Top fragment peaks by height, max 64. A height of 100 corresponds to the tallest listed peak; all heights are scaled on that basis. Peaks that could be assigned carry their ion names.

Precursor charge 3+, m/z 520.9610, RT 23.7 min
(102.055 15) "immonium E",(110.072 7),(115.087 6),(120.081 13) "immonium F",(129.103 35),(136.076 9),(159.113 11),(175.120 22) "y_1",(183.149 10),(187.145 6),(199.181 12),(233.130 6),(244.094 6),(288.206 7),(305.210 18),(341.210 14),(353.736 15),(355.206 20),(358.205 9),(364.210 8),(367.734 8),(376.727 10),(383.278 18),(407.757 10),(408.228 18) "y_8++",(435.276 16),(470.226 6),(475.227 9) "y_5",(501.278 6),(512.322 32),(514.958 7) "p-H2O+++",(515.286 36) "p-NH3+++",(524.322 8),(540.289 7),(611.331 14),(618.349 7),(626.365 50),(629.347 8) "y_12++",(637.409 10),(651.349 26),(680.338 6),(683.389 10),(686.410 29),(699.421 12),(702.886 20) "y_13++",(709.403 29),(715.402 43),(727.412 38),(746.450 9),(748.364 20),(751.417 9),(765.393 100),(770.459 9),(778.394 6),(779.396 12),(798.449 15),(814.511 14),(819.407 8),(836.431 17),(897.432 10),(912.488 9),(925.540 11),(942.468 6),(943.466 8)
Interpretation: RFLISEALRGEGGR - probable
Modified residues: none
Formula: C67H113N23O20
Precursor error: +5.1 ppm
Intensity explained: 15%
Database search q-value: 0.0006
Protein match: L-aspartate oxidase (nadB, Q72B29)
Taxon: Nitratidesulfovibrio vulgaris
Neutral mass: 1559.861 Da
Order taken from the database: L3-E6, A7-R9, G10-G13
Looks chimeric with: IGKQPIPIPSGVEVK (3+, m/z 521.32): 524.322 (b_5), 618.349 (y_6), 637.409 (b_6), 715.402 (y_7), 925.540 (y_9)

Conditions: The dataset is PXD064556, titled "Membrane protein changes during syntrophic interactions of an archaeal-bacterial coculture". Species listed for the study: Nitratidesulfovibrio vulgaris str. Hildenborough and Methanococcus maripaludis S2. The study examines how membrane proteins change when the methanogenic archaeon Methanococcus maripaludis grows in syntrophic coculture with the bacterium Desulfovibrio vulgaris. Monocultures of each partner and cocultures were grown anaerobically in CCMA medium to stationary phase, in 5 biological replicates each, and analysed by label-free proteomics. Experimental condition: material: whole cells; medium: CCMA medium, anaerobic, 37 °C; time: stationary phase. Protease for the digest: trypsin. Recorded with HCD fragmentation (instrument: Orbitrap Exploris 480).